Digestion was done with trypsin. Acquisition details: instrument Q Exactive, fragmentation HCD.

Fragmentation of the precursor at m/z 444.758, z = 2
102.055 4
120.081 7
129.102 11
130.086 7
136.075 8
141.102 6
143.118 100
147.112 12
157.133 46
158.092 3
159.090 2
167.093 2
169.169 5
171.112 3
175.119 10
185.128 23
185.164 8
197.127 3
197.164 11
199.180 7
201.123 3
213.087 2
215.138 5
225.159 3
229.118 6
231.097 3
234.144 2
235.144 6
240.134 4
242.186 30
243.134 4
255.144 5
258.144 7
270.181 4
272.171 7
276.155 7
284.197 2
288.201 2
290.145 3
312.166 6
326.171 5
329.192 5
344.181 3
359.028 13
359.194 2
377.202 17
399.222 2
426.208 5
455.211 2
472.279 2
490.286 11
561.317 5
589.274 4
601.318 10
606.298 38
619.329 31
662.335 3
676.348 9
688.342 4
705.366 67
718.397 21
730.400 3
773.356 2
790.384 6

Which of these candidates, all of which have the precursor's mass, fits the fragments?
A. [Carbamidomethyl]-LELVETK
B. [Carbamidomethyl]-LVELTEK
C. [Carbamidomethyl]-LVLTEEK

Best fit: B

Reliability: fairly confident
Fragment assignments: 147.112: y1+, 276.155: y2+, 377.202: y3+, 490.286: y4+, 619.329: y5+, 718.397: y6+, 171.112: b1+, 270.181: b2+, 399.222: b3+, 129.102: y1-H2O+, 130.086: y1-NH3+, 258.144: y2-H2O+, 359.194: y3-H2O+, 472.279: y4-H2O+, 601.318: y5-H2O+, 143.118: a1+, 242.186: a2+, 197.127: LT-H2O internal, 201.123: VE-CO internal, 213.087: TE-H2O internal, 215.138: LT internal, 229.118: VE internal, 231.097: TE internal, 243.134: EL internal, 326.171: ELT-H2O internal, 344.181: ELT internal, 102.055: imm(E)